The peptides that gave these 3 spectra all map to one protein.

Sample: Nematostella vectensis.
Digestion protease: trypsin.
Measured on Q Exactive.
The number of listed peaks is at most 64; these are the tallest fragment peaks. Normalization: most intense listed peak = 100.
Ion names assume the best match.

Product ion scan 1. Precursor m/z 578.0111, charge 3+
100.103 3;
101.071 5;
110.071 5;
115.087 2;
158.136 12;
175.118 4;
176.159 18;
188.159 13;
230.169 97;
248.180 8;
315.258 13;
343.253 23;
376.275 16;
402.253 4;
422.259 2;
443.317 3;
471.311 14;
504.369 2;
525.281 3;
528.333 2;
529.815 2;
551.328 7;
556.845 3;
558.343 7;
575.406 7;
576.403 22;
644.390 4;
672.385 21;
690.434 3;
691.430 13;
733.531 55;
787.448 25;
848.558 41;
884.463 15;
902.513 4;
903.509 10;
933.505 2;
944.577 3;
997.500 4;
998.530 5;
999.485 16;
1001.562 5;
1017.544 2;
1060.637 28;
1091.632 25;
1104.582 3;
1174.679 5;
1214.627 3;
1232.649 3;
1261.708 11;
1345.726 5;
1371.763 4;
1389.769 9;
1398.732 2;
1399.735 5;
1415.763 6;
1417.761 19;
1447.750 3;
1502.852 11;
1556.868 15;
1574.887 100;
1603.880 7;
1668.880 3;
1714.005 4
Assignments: 101.071 Q immonium; 230.169 whole tag; 315.258 a1; 343.253 b1; 376.275 y1; 443.317 a2; 471.311 b2; 558.343 b3; 644.390 a4; 672.385 b4; 733.531 y2; 848.558 y3; 884.463 b6; 999.485 b7; 1060.637 y5; 1174.679 y6; 1261.708 y7; 1371.763 y8-18; 1389.769 y8
Ranked matches:
1. (tmt)-LQSNPDDK(tmt)K(tmt) (0.99)

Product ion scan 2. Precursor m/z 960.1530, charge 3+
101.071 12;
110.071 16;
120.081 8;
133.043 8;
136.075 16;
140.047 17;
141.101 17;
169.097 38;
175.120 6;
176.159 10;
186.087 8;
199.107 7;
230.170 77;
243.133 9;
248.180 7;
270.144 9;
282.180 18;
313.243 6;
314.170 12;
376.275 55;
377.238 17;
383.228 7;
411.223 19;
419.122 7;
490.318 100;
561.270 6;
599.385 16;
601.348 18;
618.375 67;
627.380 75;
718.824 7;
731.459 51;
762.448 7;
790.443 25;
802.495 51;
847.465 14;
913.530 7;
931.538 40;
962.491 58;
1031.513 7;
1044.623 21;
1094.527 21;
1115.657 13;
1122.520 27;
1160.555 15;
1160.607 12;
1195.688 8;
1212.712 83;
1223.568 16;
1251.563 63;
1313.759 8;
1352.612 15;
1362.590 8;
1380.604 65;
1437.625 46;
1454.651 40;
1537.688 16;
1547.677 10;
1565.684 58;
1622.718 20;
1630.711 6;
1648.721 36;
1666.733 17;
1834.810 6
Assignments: 101.071 Q immonium; 110.071 H immonium; 120.081 F immonium; 133.043 C(cam) immonium; 136.075 Y immonium; 141.101 int PA-28; 169.097 int PA; 186.087 int GQ; 199.107 int TP; 230.170 whole tag; 243.133 int LE; 270.144 int TPA; 282.180 int PAL; 314.170 int ALE; 376.275 y1; 377.238 b1; 383.228 int TPAL; 411.223 int PALE; 419.122 int C(cam)EE; 490.318 b2; 599.385 a3; 601.348 y3-17; 618.375 y3; 627.380 b3; 731.459 y4; 762.448 a4; 790.443 b4; 802.495 y5; 847.465 b5; 913.530 y6-18; 931.538 y6; 962.491 b6; 1044.623 y7; 1094.527 a7; 1115.657 y8; 1122.520 b7; 1195.688 y9-17; 1212.712 y9; 1223.568 a8; 1251.563 b8; 1313.759 y10; 1352.612 a9; 1362.590 b9-18; 1380.604 b9; 1437.625 b10; 1537.688 a11; 1547.677 b11-18; 1565.684 b11; 1648.721 b12-18; 1666.733 b12; 1834.810 b14
Ranked matches:
1. (tmt)-FLHYGDC(cam)EEGQTPALEALQNK(tmt) (0.99)

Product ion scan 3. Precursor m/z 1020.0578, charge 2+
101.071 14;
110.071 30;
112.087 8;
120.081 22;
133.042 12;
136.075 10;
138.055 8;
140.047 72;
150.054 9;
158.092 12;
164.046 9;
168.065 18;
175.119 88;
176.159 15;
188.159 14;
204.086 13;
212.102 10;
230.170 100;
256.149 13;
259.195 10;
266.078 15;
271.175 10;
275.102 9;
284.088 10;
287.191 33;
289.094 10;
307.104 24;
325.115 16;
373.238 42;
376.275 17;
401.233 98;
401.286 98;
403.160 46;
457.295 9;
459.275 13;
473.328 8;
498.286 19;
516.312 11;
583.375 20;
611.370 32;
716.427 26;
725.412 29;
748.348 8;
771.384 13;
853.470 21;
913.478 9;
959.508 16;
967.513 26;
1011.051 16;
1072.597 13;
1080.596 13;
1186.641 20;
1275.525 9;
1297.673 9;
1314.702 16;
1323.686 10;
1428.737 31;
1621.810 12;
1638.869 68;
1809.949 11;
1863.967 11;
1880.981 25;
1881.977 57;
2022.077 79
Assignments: 101.071 Q immonium; 112.087 R-17 immonium; 158.092 y1-17; 175.119 y1; 212.102 int NP; 230.170 whole tag; 259.195 a1; 271.175 y2-17; 287.191 b1; 373.238 a2; 401.233 b2; 401.286 y3; 498.286 b3; 516.312 y4; 583.375 a4; 611.370 b4; 716.427 y6; 725.412 b5; 853.470 b6; 959.508 y8; 967.513 b7; 1011.051 p-18^2+; 1072.597 y9; 1080.596 b8; 1186.641 y10; 1297.673 y11-17; 1314.702 y11; 1323.686 b10; 1428.737 y12; 1621.810 b13-17; 1638.869 y14
Ranked matches:
1. (tmt)-GNPLNQNLNESLDILR (0.99)

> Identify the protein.
ELMO domain-containing protein (NEMVEDRAFT_v1g171873, A7SLG8).

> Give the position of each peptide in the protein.
LQSNPDDKK (90-98), GNPLNQNLNESLDILR (299-314), FLHYGDCEEGQTPALEALQNK (573-593).

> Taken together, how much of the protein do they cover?
Out of 712 residues, 46; that is 6%.